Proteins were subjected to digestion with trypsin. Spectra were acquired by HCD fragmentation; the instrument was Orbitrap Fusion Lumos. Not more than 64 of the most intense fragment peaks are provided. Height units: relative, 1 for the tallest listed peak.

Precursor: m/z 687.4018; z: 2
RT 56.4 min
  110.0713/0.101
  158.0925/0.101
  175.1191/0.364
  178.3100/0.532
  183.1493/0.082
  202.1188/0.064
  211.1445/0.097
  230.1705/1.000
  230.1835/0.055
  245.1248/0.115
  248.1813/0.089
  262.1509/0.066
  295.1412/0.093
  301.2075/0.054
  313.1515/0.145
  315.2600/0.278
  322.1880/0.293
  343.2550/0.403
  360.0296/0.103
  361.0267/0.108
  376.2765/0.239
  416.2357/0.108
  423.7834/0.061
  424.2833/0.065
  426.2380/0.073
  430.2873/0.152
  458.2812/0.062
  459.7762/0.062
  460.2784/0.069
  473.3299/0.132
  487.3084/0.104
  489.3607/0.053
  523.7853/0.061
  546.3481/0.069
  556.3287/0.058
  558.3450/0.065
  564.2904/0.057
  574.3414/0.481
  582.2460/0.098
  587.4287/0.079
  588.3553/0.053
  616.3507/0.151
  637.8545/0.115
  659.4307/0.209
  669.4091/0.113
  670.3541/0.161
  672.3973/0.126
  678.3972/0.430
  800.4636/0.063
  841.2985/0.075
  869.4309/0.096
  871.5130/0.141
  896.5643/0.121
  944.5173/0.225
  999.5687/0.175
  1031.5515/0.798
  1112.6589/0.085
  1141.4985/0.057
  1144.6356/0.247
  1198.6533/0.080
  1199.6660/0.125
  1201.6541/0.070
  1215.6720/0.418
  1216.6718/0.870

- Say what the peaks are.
  y1-NH3: 158.0925
y1: 175.1191
intact tag: 230.1705
y2-NH3: 245.1248
y2: 262.1509
internal-PSQ-H2O: 295.1412
internal-PSQ: 313.1515
a1: 315.2600
b1: 343.2550
internal-IPSQ: 426.2380
b2: 430.2873
b3: 487.3084
a4: 546.3481
b4-H2O: 556.3287
b4: 574.3414
b5-H2O: 669.4091
y6-NH3: 670.3541
p-H2O++: 678.3972
y7: 800.4636
b7: 871.5130
y9: 944.5173
b8: 999.5687
y10: 1031.5515
b9: 1112.6589

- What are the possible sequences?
  * (tmt)-LSGSIPSQLSR [near certain, 99%]

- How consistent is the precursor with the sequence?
  The error is +1.0 ppm, given a calculated m/z of 687.4011.